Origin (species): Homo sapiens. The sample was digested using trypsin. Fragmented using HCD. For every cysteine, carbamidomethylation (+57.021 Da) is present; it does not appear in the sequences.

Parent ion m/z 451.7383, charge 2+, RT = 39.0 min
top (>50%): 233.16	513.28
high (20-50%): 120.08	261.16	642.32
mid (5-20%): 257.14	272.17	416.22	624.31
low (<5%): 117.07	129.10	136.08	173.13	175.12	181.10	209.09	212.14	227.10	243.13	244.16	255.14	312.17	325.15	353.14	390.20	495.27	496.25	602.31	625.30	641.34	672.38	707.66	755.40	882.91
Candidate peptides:
1. FLQ[Deamidated]PGSPR (prob. 99%)
Mods: deamidation on Q3
Calculated monoisotopic mass: 901.4658 Da
Precursor error: -4.1 ppm
Share of listed intensity explained: 91%
Bonds covered: 6 of 7
Residues whose order the peaks leave open: G5-S6
Identified fragments: y1 at 175.12, y2 at 272.17, y4 at 416.22, y5 at 513.28, y5^2+ at 257.14, y6 at 642.32, y7 at 755.40, b2 at 261.16, b3 at 390.20, y2-NH3 at 255.14, y5-H2O at 495.27, y5-NH3 at 496.25, y6-H2O at 624.31, a2 at 233.16, internal-Q[Deamidated]P at 227.10, internal-LQ[Deamidated] at 243.13, Imm-F at 120.08